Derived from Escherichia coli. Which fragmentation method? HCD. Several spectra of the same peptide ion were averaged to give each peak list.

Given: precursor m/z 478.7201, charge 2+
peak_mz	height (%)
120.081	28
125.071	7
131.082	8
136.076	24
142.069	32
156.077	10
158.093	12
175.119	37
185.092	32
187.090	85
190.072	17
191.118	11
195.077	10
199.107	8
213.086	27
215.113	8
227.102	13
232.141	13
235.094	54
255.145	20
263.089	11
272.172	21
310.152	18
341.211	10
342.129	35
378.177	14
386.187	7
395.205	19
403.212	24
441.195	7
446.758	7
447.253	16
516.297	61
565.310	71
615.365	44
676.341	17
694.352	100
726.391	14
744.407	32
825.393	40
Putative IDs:
1. MMEGLYGR	99%
Calculated monoisotopic mass: 955.4256 Da; Bonds covered: 6 of 7; From protein: Glutaminase 1 (glsA1, P77454); Taxon: Escherichia coli
Annotation:
* 136.076 = immonium Y
* 158.093 = y1-NH3
* 175.119 = y1
* 215.113 = y2-NH3
* 232.141 = y2
* 235.094 = a2
* 263.089 = b2
* 378.177 = y3-NH3
* 395.205 = y3
* 565.310 = y5
* 676.341 = y6-H2O
* 694.352 = y6
* 825.393 = y7